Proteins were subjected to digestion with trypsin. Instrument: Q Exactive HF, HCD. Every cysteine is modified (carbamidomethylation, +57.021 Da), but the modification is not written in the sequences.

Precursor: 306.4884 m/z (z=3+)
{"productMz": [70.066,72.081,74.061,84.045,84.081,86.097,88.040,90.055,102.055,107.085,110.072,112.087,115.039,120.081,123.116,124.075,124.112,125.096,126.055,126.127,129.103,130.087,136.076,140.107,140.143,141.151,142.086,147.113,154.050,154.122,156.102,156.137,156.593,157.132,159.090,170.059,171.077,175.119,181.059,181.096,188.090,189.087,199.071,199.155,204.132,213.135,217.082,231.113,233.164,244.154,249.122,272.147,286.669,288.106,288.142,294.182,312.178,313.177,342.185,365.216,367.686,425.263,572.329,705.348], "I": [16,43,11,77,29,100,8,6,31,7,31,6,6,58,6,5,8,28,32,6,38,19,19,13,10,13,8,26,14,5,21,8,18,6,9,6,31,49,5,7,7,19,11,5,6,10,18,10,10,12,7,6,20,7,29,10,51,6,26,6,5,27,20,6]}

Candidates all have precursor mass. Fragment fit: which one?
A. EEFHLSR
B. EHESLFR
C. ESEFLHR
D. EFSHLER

ESEFLHR, option C.

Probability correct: 0.98
Fragment annotation: 84.045 (E-H2O immonium), 86.097 (L/I immonium), 102.055 (a1), 110.072 (H immonium), 112.087 (R-NH3 immonium), 120.081 (F immonium), 156.593 (y2++), 175.119 (y1), 189.087 (a2), 199.071 (b2-H2O), 213.135 (y3++), 217.082 (b2), 286.669 (y4++), 312.178 (y2), 342.185 (y5-H2O++), 425.263 (y3), 572.329 (y4)